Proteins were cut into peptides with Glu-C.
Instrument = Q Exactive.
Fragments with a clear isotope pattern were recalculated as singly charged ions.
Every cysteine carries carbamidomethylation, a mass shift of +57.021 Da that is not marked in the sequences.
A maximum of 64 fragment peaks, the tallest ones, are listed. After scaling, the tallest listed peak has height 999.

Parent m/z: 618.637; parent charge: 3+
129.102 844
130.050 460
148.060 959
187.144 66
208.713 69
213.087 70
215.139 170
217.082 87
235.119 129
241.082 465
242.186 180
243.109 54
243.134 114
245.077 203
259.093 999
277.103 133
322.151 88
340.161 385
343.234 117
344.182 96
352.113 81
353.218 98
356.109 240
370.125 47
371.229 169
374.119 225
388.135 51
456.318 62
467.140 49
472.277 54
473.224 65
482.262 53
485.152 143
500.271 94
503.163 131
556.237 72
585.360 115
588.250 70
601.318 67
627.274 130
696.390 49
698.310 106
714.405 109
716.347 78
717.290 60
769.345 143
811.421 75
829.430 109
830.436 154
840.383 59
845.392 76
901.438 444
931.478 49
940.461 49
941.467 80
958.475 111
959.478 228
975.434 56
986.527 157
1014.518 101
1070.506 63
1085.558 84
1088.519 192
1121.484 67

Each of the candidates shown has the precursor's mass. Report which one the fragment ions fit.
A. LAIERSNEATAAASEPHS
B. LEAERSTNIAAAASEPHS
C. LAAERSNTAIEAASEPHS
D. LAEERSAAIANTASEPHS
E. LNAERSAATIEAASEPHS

It is B, LEAERSTNIAAAASEPHS. Count the b and y ions that match: 7 for A, 11 for B, 5 for C, 4 for D and 5 for E.

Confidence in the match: very strong, 99%
Peak assignments:
a2: 215.139
y2: 243.109
b2: 243.134
y3-H2O: 322.151
y3: 340.161
y5: 556.237
y6: 627.274
y7: 698.310
y8: 769.345
y9: 840.383
b8: 901.438
a9: 986.527
b9: 1014.518
b10: 1085.558